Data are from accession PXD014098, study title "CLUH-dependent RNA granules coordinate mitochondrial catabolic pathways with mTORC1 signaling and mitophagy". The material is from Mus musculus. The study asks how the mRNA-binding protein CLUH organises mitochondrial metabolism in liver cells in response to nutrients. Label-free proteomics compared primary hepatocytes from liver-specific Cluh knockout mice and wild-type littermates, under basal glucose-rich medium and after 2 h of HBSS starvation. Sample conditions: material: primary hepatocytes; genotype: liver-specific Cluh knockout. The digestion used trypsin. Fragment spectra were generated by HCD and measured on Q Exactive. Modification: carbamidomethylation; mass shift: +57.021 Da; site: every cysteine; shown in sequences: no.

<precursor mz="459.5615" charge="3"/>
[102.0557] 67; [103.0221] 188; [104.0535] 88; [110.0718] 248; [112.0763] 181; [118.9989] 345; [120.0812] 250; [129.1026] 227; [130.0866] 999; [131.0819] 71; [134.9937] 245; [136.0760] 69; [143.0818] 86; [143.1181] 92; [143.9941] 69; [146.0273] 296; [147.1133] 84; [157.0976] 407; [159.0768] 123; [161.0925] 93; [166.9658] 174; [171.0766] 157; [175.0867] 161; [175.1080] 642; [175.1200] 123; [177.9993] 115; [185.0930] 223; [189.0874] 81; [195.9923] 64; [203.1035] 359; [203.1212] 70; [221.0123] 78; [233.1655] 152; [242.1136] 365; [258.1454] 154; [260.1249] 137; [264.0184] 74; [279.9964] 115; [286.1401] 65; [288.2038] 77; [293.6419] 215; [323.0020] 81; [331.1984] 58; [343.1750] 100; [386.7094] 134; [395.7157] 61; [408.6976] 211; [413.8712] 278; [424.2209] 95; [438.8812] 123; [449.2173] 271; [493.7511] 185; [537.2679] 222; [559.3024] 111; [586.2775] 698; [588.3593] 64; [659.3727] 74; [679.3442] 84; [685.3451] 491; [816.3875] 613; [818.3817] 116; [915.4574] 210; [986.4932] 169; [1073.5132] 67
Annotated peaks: -
Peptide candidates: no confident match
Observed mass: 1375.663 Da